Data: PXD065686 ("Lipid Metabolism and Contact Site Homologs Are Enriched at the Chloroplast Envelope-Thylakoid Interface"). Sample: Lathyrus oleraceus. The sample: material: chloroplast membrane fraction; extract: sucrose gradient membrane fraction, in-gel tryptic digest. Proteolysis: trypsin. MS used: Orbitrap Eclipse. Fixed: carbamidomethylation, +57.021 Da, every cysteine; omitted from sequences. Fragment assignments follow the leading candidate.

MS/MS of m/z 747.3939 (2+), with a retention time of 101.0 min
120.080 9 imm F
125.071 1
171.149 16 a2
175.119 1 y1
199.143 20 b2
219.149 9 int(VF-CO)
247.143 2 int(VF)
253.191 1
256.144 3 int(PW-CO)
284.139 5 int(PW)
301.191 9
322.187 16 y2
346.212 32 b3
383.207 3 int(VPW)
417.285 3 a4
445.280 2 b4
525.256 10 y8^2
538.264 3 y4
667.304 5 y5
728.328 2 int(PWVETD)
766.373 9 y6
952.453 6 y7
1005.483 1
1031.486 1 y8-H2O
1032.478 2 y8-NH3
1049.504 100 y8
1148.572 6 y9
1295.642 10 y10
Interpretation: VVFVPWVETDFR (confidence 99%)
Share of listed intensity explained: 96%
Bond coverage: 9 of 11
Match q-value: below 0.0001
Neutral mass: 1492.773 Da
Order not fixed by the main ion series: T9-D10